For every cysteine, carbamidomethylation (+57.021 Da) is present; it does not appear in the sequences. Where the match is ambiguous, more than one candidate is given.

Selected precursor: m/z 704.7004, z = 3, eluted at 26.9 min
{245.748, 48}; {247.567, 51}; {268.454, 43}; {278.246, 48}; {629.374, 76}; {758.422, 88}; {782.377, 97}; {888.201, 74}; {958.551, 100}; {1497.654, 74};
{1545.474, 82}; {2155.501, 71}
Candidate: SSHLDEIMQLSLELMPLR - 40% / SSHLDELMQLSLELMPLR - 20%
Mass alone cannot separate the I and L versions.
Measured neutral mass: 2111.079 Da
Annotation, assuming the first:
y8 958.551
b7 782.377
y6 758.422
y5 629.374

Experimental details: Sample details: organism: Helicobacter pylori. Digestion: trypsin.